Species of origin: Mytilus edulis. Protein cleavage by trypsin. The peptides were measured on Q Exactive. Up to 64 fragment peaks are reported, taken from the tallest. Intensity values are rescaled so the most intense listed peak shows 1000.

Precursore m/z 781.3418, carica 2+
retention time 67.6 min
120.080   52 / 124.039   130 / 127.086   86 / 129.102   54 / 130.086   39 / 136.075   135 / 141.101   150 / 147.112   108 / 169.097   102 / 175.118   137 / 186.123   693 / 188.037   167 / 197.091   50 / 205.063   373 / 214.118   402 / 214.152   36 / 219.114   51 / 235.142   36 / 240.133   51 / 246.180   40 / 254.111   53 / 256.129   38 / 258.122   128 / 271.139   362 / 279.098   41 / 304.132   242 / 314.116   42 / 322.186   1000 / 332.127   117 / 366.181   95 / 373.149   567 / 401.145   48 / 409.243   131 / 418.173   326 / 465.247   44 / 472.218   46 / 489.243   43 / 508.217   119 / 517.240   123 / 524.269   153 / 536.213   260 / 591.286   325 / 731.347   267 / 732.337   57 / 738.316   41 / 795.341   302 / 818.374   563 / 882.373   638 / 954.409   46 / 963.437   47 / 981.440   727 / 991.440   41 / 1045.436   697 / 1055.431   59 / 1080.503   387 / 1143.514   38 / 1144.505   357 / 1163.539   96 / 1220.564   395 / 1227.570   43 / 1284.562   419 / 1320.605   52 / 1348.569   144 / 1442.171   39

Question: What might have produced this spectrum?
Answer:
- NVGM(ox)VYSGM(ox)GPDFR - almost certain

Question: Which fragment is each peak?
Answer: 322.19 -> y2+ | 981.44 -> y9-CH4SO+ | 1045.44 -> y9+ | 186.12 -> a2+ | 882.37 -> y8+ | 818.37 -> y8-CH4SO+ | 1284.56 -> y12-CH4SO+ | 214.12 -> b2+ | 1080.50 -> y10-CH4SO+ | 205.06 -> internal-GM(ox) | 271.14 -> b3+ | 1144.51 -> y10+ | 418.17 -> b4+ | 591.29 -> y5+ | 795.34 -> y7+ | 731.35 -> y7-CH4SO+ | 304.13 -> internal-VGM(ox) | 1348.57 -> y12+ | 175.12 -> y1+ | 136.08 -> imm Y | 517.24 -> b5+ | 254.11 -> b3-NH3+ | 120.08 -> imm F | 197.09 -> b2-NH3+ | 401.15 -> b4-NH3+ | 489.24 -> a5+ | 738.32 -> y6+

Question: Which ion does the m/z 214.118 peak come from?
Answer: You are looking at b2+ at m/z 214.118, which corresponds to the first 2 residues (NV), charge 1+.

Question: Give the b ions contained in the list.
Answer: b2, b3, b4 and b5.

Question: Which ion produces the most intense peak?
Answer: Peak at m/z 322.186, assigned y2+: the last 2 residues (FR), charge 1+.

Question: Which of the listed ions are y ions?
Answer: y1, y2, y5, y6, y7, y8, y9, y10 and y12.